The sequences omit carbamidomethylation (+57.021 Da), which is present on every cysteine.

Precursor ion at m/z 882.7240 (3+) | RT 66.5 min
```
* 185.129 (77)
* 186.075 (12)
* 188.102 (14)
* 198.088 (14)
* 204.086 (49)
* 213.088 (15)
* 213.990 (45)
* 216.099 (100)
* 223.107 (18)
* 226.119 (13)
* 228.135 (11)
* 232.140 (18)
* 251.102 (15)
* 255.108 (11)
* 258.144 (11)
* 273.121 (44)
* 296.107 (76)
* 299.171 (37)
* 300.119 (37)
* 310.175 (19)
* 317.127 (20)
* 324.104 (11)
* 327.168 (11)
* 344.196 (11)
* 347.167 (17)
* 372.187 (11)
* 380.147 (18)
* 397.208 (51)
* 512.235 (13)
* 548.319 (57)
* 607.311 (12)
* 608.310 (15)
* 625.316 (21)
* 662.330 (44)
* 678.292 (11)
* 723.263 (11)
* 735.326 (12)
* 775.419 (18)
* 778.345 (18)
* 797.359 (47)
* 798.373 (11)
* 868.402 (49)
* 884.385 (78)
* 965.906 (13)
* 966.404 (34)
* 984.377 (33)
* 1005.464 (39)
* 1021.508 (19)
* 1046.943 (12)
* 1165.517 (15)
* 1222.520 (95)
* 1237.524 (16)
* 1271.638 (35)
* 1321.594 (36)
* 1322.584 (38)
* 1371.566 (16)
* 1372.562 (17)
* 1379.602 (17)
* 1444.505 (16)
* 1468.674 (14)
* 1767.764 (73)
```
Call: AINTGVCYPDSFVGCHAGDLDSYK (high, 99%)
Molecular formula: C114H168N30O39S2 | Share of listed intensity explained: 58% | Protein match: Arginine kinase (DPMN_086967, A0A9D4KTA2) | Residues: 80-103 | Neutral mass: 2645.150 Da | Order taken from the database: A1-I2, T4-C7, P9-D10, G14-C15, G18-D19, Y23-K24
Identified fragments:
```
* 185.129 (77) <b2>
* 186.075 (12) <unknown>
* 188.102 (14) <internal-NT-CO>
* 198.088 (14) <internal-NT-H2O>
* 204.086 (49) <unknown>
* 213.088 (15) <internal-PD>
* 213.990 (45) <unknown>
* 216.099 (100) <internal-NT>
* 223.107 (18) <internal-SY-CO>
* 226.119 (13) <unknown>
* 228.135 (11) <internal-IN>
* 232.140 (18) <unknown>
* 251.102 (15) <internal-SY>
* 255.108 (11) <internal-NTG-H2O>
* 258.144 (11) <internal-TGV>
* 273.121 (44) <internal-NTG>
* 296.107 (76) <unknown>
* 299.171 (37) <b3>
* 300.119 (37) <internal-PDS>
* 310.175 (19) <y2>
* 317.127 (20) <internal-GVC>
* 324.104 (11) <unknown>
* 327.168 (11) <unknown>
* 344.196 (11) <unknown>
* 347.167 (17) <unknown>
* 372.187 (11) <internal-NTGV>
* 380.147 (18) <unknown>
* 397.208 (51) <y3>
* 512.235 (13) <y4>
* 548.319 (57) <unknown>
* 607.311 (12) <y5-H2O>
* 608.310 (15) <unknown>
* 625.316 (21) <y5>
* 662.330 (44) <unknown>
* 678.292 (11) <unknown>
* 723.263 (11) <unknown>
* 735.326 (12) <unknown>
* 775.419 (18) <unknown>
* 778.345 (18) <y14²⁺>
* 797.359 (47) <y7>
* 798.373 (11) <unknown>
* 868.402 (49) <y8>
* 884.385 (78) <y16²⁺>
* 965.906 (13) <y17²⁺>
* 966.404 (34) <unknown>
* 984.377 (33) <unknown>
* 1005.464 (39) <y9>
* 1021.508 (19) <unknown>
* 1046.943 (12) <unknown>
* 1165.517 (15) <unknown>
* 1222.520 (95) <y11>
* 1237.524 (16) <unknown>
* 1271.638 (35) <unknown>
* 1321.594 (36) <y12>
* 1322.584 (38) <unknown>
* 1371.566 (16) <unknown>
* 1372.562 (17) <unknown>
* 1379.602 (17) <unknown>
* 1444.505 (16) <unknown>
* 1468.674 (14) <y13>
* 1767.764 (73) <y16>
```

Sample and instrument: Sampled organism(s): Dreissena polymorpha. Digestion of the proteins employed trypsin. Acquisition was done on Q Exactive HF.